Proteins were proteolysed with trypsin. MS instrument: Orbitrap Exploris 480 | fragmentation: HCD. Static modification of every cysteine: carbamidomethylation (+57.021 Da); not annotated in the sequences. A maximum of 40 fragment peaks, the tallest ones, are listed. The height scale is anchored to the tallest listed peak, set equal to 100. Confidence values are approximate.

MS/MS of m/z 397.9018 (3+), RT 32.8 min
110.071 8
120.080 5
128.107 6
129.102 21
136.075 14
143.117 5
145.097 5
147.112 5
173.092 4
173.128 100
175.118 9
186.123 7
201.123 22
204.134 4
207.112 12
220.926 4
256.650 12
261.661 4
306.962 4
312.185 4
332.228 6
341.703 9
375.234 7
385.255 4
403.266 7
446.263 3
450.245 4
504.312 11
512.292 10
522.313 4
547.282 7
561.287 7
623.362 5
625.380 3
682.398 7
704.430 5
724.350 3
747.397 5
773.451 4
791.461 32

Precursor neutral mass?
Result 1190.684 Da; calc: (m/z − 1.00728) × 3.

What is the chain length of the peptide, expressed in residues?
12 residues.

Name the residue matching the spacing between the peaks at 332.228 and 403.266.
The spacing of 71.038 matches alanine (A), whose residue mass is 71.037.

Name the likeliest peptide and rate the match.
TVTVSSLTAGKK (secure)

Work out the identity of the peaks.
129.102 (y_1-H2O), 145.097 (int. TA-CO), 147.112 (y_1), 173.092 (int. TA), 173.128 (a_2), 186.123 (int. GK), 201.123 (b_2), 332.228 (y_3), 385.255 (y_4-H2O), 403.266 (y_4), 504.312 (y_5), 704.430 (y_7), 773.451 (y_8-H2O), 791.461 (y_8)

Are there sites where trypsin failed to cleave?
Yes, 1: after K11.

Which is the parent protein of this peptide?
Glutaredoxin-dependent peroxiredoxin (DARMORV10_A09P46040.1, A0A816PEI4, Brassica napus), residues 92 to 103; the same sequence is also encoded elsewhere (other genes: 3).

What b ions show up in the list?
b2.